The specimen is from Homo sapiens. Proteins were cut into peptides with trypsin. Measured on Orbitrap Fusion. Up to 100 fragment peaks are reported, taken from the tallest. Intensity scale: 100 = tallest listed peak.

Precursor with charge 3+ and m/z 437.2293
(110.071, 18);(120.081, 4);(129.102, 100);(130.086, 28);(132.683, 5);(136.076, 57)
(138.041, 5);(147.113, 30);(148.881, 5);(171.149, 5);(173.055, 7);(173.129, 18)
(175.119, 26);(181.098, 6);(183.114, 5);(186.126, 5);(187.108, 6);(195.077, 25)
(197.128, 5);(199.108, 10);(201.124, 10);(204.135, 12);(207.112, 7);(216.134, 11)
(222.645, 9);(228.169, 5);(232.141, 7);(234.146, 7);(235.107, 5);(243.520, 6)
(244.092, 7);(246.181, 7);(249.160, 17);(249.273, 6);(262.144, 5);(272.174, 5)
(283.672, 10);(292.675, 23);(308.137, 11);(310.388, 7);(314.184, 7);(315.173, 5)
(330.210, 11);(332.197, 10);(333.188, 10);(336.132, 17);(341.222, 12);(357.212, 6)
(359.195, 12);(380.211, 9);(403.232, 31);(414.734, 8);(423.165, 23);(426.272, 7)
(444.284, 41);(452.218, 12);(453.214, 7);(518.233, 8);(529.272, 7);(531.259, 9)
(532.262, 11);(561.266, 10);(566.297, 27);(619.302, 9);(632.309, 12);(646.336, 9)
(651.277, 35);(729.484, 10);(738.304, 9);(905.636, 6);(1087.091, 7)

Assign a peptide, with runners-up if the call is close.
[-17.0265]-QSHSLDSKPTVK 99%

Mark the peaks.
147.113 is y1 | 246.181 is y2 | 444.284 is y4 | 222.645 is y4 2+ | 330.210 is y6 2+ | 336.132 is b3 | 423.165 is b4 | 651.277 is b6 | 738.304 is b7 | 129.102 is y1-H2O | 130.086 is y1-NH3 | 426.272 is y4-H2O | 518.233 is b5-H2O | 308.137 is a3 | 453.214 is int HSLD | 110.071 is immonium H

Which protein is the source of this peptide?
Rho GTPase-activating protein 31 (ARHGAP31, Q2M1Z3), residues 951 to 962.